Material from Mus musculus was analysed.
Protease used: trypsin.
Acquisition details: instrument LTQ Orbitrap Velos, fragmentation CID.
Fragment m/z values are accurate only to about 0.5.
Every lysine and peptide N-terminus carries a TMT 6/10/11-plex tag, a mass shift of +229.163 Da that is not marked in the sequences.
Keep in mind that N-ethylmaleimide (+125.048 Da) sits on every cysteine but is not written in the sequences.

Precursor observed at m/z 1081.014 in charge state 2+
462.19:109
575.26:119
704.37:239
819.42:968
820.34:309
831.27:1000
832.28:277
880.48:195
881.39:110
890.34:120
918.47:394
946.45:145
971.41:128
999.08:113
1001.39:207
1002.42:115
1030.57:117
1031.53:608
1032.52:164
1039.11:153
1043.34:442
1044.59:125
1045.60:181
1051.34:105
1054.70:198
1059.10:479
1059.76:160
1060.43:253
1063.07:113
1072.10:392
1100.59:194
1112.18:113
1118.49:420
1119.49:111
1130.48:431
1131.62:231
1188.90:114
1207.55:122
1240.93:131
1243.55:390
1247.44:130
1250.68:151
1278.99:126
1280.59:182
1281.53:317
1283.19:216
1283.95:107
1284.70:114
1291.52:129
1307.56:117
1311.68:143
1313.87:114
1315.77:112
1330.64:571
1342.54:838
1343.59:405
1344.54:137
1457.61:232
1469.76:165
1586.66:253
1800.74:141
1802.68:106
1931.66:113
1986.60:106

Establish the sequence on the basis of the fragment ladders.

Precursor record: m/z 1081.014 | charge 2+ | neutral mass 2160.013 Da.

y series | from C-terminus | start H2O + H+ (19.018):
y? 831.27: +812.25 = an unresolved gap
y? 946.45: +115.18 = D
y? 1043.34: +96.89 = P
y? 1130.48: +87.14 = S
y? 1243.55: +113.07 = L/I
y? 1342.54: +98.99 = V
y? 1457.61: +115.07 = D
y? 1586.66: +129.05 = E
y? 1800.74: +214.08 = a gap (could be D + V, or L/I + T, in either order)
Between the last y ion and the whole peptide (MH+): 360.28 = M with the terminal +229.16

Starting from a proton (1.007), the b series reads from the N-terminus:
b2 462.19: +461.18 = a gap (could be M + T, after taking off the terminal +229.16, in either order)
b3 575.26: +113.07 = L/I
b4 704.37: +129.11 = E
b5 819.42: +115.05 = D
b6 918.47: +99.05 = V
b7 1031.53: +113.06 = L/I
b8 1118.49: +86.96 = S
b10 1330.64: +212.15 = a gap (could be D + P, or L/I + V, in either order)
Delta (MH+ - H2O - last b): 812.37 = an unresolved gap

b 462.19 plus y 1800.74 differs from the neutral mass plus two protons by 100.90 = T

What the steps support is MTLEDVLSPD{812.25}; they leave the rest open. L stands for leucine or isoleucine, which have the same mass.

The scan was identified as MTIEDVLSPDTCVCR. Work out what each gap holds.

812.25: TC(nem)VC(nem)R, 812.331 by calculation
Whole peptide: calculated 2160.010 Da, measured 2160.013.

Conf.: secure, 99%
Labelled peaks: y5 (831.27), b5 (819.42), y10 (1342.54), b7 (1031.53), b10 (1330.64), y7 (1043.34), y8 (1130.48), b8 (1118.49), y10 M+1 (1343.59), b6 (918.47), parent-H2O 2+ (1072.10), y9 (1243.55), b5 M+1 (820.34), y5 M+1 (832.28), y12 (1586.66), b4 (704.37), y11 (1457.61), y8 M+1 (1131.62), b8-H2O (1100.59), b7 M+1 (1032.52), y6 (946.45), y14 (1800.74), b3 (575.26), b8 M+1 (1119.49), b2 (462.19)